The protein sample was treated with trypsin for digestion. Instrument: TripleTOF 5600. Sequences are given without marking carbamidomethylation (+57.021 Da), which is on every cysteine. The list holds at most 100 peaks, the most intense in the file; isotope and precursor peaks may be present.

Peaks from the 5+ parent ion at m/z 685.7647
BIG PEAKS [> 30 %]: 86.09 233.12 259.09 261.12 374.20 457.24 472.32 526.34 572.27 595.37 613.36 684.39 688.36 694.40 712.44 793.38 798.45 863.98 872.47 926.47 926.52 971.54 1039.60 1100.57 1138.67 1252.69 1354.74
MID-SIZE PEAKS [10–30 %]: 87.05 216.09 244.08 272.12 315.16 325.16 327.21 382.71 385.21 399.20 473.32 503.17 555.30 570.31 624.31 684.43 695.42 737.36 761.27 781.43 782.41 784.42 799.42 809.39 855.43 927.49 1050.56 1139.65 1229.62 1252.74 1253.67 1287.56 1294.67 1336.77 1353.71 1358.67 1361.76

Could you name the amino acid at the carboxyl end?
R, that is, arginine.

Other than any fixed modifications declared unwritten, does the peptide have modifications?
The answer is no.

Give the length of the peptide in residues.
Residue count: 30.

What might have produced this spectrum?
KGQVLSVCVEEENIIPYITNVLQNPDLALR
Assignment confidence: 99%
Not ruled out: -

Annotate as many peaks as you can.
[(327.21, "int. NVL"), (472.32, "y4"), (473.32, "y4 13C"), (526.34, "b5"), (570.31, "y5-NH3"), (595.37, "b6-H2O"), (613.36, "b6"), (695.42, "b7-NH3"), (712.44, "b7"), (781.43, "y7-NH3"), (793.38, "b14^2+"), (798.45, "y7"), (855.43, "b8-NH3"), (863.98, "y15^2+"), (872.47, "b8"), (926.52, "y8"), (971.54, "b9"), (1039.60, "y9"), (1100.57, "b10"), (1138.67, "y10"), (1229.62, "b11"), (1252.69, "y11"), (1358.67, "b12")]

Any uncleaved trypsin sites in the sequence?
missed=1; after K1.

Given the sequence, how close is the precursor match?
With a calculated m/z of 685.7687, the error comes to -5.9 ppm.

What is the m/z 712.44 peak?
Ion: b7. m/z: 712.44. Corresponds to the first 7 residues (KGQVLSV), charge 1+.